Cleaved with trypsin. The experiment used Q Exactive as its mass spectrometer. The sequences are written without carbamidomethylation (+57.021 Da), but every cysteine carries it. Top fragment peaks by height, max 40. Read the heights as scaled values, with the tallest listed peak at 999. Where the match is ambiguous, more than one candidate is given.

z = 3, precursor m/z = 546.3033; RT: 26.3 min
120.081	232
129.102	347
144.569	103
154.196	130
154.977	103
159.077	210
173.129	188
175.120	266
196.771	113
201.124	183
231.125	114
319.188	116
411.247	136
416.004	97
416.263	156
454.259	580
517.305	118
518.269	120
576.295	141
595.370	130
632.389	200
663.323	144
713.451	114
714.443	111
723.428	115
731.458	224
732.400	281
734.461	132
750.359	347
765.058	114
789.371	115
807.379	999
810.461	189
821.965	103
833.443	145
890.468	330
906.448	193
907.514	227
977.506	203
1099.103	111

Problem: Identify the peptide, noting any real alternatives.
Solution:
- AKHPVVVVGSSCLQR - almost certain, 99%

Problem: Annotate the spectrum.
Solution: y1+ 175.120 | y3+ 416.263 | y4+ 576.295 | y5+ 663.323 | y6+ 750.359 | y7+ 807.379 | y8+ 906.448 | b6+ 632.389 | b7+ 731.458 | y7-H2O+ 789.371 | b3-H2O+ 319.188 | b7-H2O+ 713.451